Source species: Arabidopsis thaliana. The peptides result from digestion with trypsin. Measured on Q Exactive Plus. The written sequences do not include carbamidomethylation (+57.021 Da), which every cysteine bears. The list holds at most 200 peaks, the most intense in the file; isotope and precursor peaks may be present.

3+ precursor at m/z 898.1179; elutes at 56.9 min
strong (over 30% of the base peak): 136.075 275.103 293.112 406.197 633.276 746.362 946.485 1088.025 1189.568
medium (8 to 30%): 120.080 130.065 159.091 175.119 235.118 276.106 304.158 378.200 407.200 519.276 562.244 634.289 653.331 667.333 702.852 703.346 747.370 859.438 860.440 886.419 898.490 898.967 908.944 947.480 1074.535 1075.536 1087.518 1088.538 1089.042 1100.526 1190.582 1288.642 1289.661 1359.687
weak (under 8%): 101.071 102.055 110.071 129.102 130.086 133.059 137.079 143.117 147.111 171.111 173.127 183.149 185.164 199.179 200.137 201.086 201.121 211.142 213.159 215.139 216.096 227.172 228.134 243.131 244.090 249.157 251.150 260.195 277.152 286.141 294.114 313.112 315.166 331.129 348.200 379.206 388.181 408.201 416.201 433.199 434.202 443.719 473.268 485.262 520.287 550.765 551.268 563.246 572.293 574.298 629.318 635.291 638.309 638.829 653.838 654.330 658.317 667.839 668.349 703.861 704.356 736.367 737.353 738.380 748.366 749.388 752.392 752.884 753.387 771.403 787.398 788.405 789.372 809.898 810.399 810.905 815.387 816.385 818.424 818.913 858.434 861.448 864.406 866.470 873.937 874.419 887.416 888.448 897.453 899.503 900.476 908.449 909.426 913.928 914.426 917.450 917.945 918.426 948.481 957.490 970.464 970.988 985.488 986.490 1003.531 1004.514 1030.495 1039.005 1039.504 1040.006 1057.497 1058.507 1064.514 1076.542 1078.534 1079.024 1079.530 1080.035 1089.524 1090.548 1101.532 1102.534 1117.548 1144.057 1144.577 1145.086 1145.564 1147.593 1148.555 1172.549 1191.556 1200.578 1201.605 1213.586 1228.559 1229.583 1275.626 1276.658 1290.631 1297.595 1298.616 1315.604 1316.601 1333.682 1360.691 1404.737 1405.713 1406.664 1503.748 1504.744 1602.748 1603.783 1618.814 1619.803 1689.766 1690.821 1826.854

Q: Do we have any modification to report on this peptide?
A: Yes, the peptide is modified: acetylation on the N-terminus.

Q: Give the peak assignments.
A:
175.119	y1
304.158	y2
433.199	y3
562.244	y4
633.276	y5
746.362	y6
859.438	y7
946.485	y8
1074.535	y9
1189.568	y10
1288.642	y11
1359.687	y12
1602.748	y14
1689.766	y15
1826.854	y16
913.928	y16 2+
970.464	y17 2+
1039.005	y18 2+
1087.518	y19 2+
1144.057	y20 2+
293.112	b2
406.197	b3
519.276	b4
753.387	b6
866.470	b7
1003.531	b8
1090.548	b9
1147.593	b10
574.298	b10 2+
1333.682	b11
667.333	b11 2+
702.852	b12 2+
1503.748	b13
752.392	b13 2+
1618.814	b14
809.898	b14 2+
873.937	b15 2+
917.450	b16 2+
1057.497	y9-NH3
1172.549	y10-NH3
1030.495	y18-NH3 2+
1078.534	y19-H2O 2+
1079.024	y19-NH3 2+
275.103	b2-H2O
388.181	b3-H2O
658.317	b11-H2O 2+
908.449	b16-H2O 2+
908.944	b16-NH3 2+
102.055	a1
378.200	a3
143.117	internal-AV-CO
171.111	internal-AV
173.127	internal-SI-CO
183.149	internal-LP-CO
199.179	internal-LL-CO
201.086	internal-AE
201.121	internal-SI
211.142	internal-LP
216.096	internal-QS
227.172	internal-LL
235.118	internal-PH
244.090	internal-DQ
249.157	internal-YL-CO
251.150	internal-HL
277.152	internal-YL
348.200	internal-LPH
485.262	internal-PHLH
572.293	internal-PHLHS
101.071	imm Q
110.071	imm H
136.075	imm Y
159.091	imm W
137.079	imm Y isotope
276.106	b2-H2O isotope
294.114	b2 isotope
379.206	a3 isotope
407.200	b3 isotope
408.201	b3 2nd isotope
434.202	y3 isotope
563.246	y4 isotope
667.839	b11 2+ isotope
747.370	y6 isotope
810.399	b14 2+ isotope
810.905	b14 2+ 2nd isotope
860.440	y7 isotope
861.448	y7 2nd isotope
914.426	y16 2+ isotope
917.945	b16 2+ isotope
947.480	y8 isotope
948.481	y8 2nd isotope
1039.504	y18 2+ isotope
1040.006	y18 2+ 2nd isotope
1058.507	y9-NH3 isotope
1075.536	y9 isotope
1076.542	y9 2nd isotope
1079.530	y19-NH3 2+ isotope
1080.035	y19-NH3 2+ 2nd isotope
1088.025	y19 2+ isotope
1190.582	y10 isotope
1360.691	y12 isotope
1504.744	b13 isotope

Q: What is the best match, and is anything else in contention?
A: (ac)-SYLLPHLHSGWAVDQSILAEEER 99%

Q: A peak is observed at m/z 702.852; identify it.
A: The peak at m/z 702.852 belongs to b12 2+, i.e. the first 12 residues (SYLLPHLHSGWA), charge 2+.